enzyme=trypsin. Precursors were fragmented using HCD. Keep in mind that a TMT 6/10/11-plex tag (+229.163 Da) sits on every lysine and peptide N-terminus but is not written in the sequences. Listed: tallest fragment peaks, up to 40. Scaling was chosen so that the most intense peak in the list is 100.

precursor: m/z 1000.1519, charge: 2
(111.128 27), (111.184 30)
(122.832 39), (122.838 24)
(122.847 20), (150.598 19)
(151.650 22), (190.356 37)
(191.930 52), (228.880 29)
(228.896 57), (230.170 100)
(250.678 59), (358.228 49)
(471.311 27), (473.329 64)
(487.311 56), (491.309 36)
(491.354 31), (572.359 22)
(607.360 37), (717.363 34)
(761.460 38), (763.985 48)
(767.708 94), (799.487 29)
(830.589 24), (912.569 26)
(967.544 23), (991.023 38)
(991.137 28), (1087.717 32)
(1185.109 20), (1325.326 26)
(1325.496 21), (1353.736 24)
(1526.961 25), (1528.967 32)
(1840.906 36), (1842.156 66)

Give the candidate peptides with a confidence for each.
QITNILSGIKPK, 99%

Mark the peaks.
{"230.170": "intact tag", "473.329": "y2", "358.228": "b1", "763.985": "b10²⁺", "1087.717": "y6", "1528.967": "y10", "799.487": "b5", "991.137": "p-H2O²⁺", "471.311": "b2", "912.569": "b6", "1526.961": "b10", "830.589": "y3", "572.359": "b3"}

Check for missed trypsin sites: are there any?
None present.

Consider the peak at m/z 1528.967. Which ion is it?
m/z 1528.967 = y10; the last 10 residues (TNILSGIKPK), charge 1+.

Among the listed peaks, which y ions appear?
y2, y3, y6 and y10.